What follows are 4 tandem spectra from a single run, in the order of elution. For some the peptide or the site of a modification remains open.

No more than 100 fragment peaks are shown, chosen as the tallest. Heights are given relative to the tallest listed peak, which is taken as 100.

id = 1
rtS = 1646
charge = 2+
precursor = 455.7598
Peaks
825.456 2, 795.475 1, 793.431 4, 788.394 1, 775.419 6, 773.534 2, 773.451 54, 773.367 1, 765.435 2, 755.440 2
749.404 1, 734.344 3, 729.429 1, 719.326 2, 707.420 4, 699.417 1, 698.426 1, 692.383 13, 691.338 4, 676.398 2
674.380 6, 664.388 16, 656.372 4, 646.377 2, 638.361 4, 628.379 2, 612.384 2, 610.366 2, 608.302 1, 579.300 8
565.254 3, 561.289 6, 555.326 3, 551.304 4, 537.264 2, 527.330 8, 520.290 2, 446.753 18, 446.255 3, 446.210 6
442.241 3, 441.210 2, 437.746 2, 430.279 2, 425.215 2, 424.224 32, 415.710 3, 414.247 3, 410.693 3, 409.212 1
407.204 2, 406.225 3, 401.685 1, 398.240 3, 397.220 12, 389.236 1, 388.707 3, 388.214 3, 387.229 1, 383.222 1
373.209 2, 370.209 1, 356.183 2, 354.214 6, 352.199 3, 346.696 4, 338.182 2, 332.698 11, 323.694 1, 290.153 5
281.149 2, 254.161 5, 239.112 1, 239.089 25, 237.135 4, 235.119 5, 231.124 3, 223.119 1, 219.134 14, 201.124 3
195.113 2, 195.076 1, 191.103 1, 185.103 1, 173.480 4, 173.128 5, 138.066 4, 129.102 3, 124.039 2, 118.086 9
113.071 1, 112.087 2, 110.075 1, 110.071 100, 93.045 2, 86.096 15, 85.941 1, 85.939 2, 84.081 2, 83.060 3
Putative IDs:
1. HPRTSITV 90%
Modified residues: none; Error: +2.0 ppm; Explained intensity: 59%; Backbone bonds with an ion: 5 of 7
Peak identities:
m/z 86.096: immonium L/I
m/z 110.071: immonium H
m/z 112.087: immonium R-NH3
m/z 118.086: y1
m/z 201.124: y2-H2O
m/z 219.134: y2
m/z 235.119: b2
m/z 254.161: int(PR)
m/z 281.149: b5-H2O^2+
m/z 290.153: b5^2+
m/z 338.182: b6-NH3^2+
m/z 346.696: b6^2+
m/z 373.209: b3-H2O
m/z 387.229: y7^2+
m/z 388.214: b7-H2O^2+
m/z 388.707: b7-NH3^2+
m/z 397.220: b7^2+
m/z 442.241: int(PRTS)
m/z 446.753: prec-H2O^2+
m/z 551.304: a5
m/z 555.326: int(PRTSI)
m/z 561.289: b5-H2O
m/z 579.300: b5
m/z 656.372: int(PRTSIT)
m/z 664.388: a6
m/z 676.398: y6
m/z 692.383: b6
m/z 755.440: y7-H2O
m/z 765.435: a7
m/z 773.451: y7
m/z 775.419: b7-H2O
m/z 793.431: b7

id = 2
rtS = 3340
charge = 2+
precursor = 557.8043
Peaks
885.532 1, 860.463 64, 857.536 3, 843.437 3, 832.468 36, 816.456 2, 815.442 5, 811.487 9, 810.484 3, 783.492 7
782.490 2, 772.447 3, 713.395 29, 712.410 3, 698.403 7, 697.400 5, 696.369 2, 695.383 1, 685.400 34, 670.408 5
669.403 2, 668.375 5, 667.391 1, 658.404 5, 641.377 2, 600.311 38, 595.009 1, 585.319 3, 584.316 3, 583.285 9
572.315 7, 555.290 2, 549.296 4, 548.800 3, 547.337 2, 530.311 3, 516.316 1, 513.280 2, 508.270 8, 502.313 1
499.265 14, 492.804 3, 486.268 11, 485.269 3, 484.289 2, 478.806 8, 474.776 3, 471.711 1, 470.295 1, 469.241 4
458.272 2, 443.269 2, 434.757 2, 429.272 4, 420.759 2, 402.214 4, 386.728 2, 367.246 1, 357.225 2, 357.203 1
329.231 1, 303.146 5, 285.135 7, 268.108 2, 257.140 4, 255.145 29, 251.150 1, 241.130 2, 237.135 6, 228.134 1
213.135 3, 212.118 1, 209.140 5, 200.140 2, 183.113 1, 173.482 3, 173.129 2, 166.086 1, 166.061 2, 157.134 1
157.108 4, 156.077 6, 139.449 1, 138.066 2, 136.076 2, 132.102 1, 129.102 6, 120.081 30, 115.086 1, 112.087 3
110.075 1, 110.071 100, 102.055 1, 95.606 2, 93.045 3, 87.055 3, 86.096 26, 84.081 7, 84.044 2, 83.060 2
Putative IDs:
1. RTVENIFHV 95%
Modified residues: none; Error: +0.9 ppm; Explained intensity: 71%; Backbone bonds with an ion: 6 of 8
Peak identities:
m/z 84.044: immonium E-H2O
m/z 86.096: immonium L/I
m/z 87.055: immonium N
m/z 102.055: immonium E
m/z 110.071: immonium H
m/z 112.087: immonium R-NH3
m/z 120.081: immonium F
m/z 200.140: int(NI-CO)
m/z 228.134: int(NI)
m/z 237.135: y2-H2O
m/z 241.130: b2-NH3
m/z 255.145: y2
m/z 257.140: int(FH-CO)
m/z 285.135: int(FH)
m/z 329.231: a3
m/z 357.203: b6^2+
m/z 357.225: b3
m/z 402.214: y3
m/z 458.272: a4
m/z 469.241: b4-NH3
m/z 486.268: b4
m/z 499.265: b8^2+
m/z 548.800: prec-H2O^2+
m/z 549.296: prec-NH3^2+
m/z 572.315: a5
m/z 583.285: b5-NH3
m/z 600.311: b5
m/z 685.400: a6
m/z 695.383: b6-H2O
m/z 696.369: b6-NH3
m/z 713.395: b6
m/z 832.468: a7
m/z 843.437: b7-NH3
m/z 860.463: b7
Likely also present: RPLYKNIVL (2+), giving y1 132.102, b3 367.246, b4 530.311, b5 658.404, b6 772.447, b7 885.532

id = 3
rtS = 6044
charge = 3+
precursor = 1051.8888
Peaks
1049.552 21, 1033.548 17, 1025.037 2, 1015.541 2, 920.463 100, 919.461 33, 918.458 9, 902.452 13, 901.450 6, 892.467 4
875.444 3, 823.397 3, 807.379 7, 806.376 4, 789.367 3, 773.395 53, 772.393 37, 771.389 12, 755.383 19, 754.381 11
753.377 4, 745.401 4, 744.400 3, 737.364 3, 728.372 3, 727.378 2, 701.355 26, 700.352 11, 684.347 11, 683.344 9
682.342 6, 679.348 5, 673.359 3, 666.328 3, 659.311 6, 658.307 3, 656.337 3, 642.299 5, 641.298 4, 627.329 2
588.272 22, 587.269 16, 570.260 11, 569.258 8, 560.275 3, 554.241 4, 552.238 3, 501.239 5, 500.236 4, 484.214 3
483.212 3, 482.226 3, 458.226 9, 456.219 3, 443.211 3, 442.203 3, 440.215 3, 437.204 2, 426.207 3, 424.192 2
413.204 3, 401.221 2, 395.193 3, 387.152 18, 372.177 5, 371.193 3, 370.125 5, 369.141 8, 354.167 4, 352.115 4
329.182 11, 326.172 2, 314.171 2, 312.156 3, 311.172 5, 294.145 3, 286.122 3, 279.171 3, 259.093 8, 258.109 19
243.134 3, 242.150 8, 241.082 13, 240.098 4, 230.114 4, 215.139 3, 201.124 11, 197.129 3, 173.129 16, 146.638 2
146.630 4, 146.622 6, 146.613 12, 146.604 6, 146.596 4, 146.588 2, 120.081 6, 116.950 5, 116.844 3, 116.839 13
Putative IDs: not identified

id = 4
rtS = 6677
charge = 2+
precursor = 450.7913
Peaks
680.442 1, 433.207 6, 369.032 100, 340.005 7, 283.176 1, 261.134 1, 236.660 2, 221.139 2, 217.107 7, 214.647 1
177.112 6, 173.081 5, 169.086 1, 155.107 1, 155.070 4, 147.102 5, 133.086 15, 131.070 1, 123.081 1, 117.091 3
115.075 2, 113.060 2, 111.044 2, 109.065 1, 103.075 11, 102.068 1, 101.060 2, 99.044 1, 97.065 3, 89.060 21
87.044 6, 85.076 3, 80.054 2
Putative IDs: no peptide assigned

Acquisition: The sample was sourced from Homo sapiens. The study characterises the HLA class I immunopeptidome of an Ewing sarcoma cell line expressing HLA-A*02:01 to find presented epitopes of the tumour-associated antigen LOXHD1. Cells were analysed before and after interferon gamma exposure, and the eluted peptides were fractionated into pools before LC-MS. Sample conditions: run type: fraction series; strain: SK-N-MC expressing HLA-A*02:01; material: cells; health: Ewing sarcoma; treatment: interferon gamma; dose: 100 IU/mL; time: 24 h; extract: HLA class I peptides (bb7.2 immunoprecipitation); fraction: 3. Peptides analyzed as is, no protease digest. Spectra were acquired by HCD fragmentation; the instrument was Orbitrap Fusion.